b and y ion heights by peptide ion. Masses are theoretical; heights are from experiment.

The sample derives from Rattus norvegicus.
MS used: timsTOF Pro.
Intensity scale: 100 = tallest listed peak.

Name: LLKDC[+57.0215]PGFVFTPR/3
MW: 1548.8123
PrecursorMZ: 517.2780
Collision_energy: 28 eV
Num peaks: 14
272.172 58 y2
373.219 47 y3
520.288 56 y4
619.356 100 y5
630.328 59 b5
662.329 65 y11++
718.871 64 y12++
766.425 7 y6
784.402 79 b7
823.446 43 y7
920.499 7 y8
931.471 45 b8
1030.539 23 b9
1080.530 26 y9

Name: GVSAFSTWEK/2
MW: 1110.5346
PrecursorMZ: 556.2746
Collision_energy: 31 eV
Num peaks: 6
462.235 52 y3
563.282 20 y4
650.314 53 y5
797.383 94 y6
868.420 19 y7
955.452 100 y8

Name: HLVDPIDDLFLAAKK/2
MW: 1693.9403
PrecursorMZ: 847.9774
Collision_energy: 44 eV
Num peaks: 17
251.150 70 b2
350.219 100 b3
465.246 93 b4
562.298 18 b5
675.382 23 b6
790.409 27 b7
905.436 34 b8
905.545 20 y8
1018.520 28 b9
1165.589 21 b10
1230.709 26 y11
1278.673 23 b11
1345.736 13 y12
1349.710 29 b12
1420.747 16 b13
1444.805 13 y13
1557.889 3 y14

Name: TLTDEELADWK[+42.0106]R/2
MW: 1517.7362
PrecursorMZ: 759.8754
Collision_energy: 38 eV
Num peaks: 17
215.139 26 b2
316.187 34 b3
345.224 34 y2
431.214 67 b4
531.304 55 y3
560.256 100 b5
646.331 47 y4
689.299 29 b6
717.368 62 y5
802.383 9 b7
830.452 60 y6
873.420 27 b8
959.495 35 y7
988.447 26 b9
1088.537 22 y8
1203.564 10 y9
1304.612 29 y10

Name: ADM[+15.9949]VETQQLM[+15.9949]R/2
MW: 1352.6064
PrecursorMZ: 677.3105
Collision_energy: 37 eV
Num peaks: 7
334.107 66 b3
563.297 100 y4
691.356 71 y5
791.324 34 b7
792.403 63 y6
921.446 81 y7
1020.514 27 y8

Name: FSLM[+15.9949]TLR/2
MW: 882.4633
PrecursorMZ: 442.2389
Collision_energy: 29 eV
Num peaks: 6
235.108 16 b2
288.203 55 y2
389.251 88 y3
536.286 100 y4
649.370 62 y5
736.402 71 y6

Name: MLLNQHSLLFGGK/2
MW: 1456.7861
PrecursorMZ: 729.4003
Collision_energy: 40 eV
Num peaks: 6
261.156 91 y3
521.308 100 y5
721.424 12 y7
737.376 62 b6
858.483 54 y8
1100.585 57 y10

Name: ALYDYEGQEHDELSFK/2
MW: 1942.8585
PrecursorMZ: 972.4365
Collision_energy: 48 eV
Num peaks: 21
294.181 58 y2
348.192 46 b3
381.213 98 y3
463.219 72 b4
494.297 100 y4
623.340 51 y5
626.282 57 b5
738.367 58 y6
755.325 59 b6
812.346 7 b7
875.426 20 y7
940.405 46 b8
1004.468 77 y8
1069.447 32 b9
1132.527 94 y9
1189.548 96 y10
1206.506 41 b10
1318.591 60 y11
1321.533 24 b11
1481.654 36 y12
1596.681 15 y13